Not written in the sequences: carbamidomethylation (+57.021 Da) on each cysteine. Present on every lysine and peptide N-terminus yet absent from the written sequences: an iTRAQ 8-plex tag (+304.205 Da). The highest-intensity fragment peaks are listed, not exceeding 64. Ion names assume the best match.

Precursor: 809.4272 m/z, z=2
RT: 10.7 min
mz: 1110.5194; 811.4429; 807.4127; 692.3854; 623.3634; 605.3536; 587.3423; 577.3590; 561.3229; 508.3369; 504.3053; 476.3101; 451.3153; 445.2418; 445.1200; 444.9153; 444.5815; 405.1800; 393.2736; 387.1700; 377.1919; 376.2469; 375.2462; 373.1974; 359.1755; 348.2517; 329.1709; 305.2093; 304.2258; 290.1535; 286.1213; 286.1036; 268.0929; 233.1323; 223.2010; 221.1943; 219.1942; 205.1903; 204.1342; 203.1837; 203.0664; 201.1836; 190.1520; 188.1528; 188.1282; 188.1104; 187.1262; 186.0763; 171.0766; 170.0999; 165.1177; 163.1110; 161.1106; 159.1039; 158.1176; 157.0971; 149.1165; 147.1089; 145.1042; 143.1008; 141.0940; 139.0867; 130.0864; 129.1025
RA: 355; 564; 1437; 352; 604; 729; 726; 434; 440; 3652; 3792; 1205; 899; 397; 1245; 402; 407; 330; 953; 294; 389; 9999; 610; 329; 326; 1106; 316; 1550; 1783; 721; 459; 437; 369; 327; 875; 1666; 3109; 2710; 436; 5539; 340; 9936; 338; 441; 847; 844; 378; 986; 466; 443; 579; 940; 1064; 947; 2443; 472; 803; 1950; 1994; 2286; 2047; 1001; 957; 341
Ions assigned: 451.3153 y1, 508.3369 y2, 623.3634 y3, 811.4429 y5, 376.2469 b1, 504.3053 b2, 605.3536 b3, 692.3854 b4, 807.4127 b5, 1110.5194 b8, 587.3423 b3-18, 348.2517 a1, 476.3101 a2, 577.3590 a3, 305.2093 intact tag
Suggested sequence: AQTSDSTDGK [0.99]
PTMs: only the fixed ones; Formula: C52[13C]14H112N18[15N]2O26; Monoisotopic mass: 1616.8467 Da; Mass error: -4.2 ppm; Share of listed intensity explained: 32%; Backbone bonds with an ion: 8 of 9; Observed mass: 1616.840 Da

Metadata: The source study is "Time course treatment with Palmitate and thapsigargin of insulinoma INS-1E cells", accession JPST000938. Taxon: Rattus rattus. Sample conditions: material: INS-1E insulinoma cells; strain: INS-1E. Protease for the digest: trypsin. Measured on LTQ Orbitrap Velos (HCD).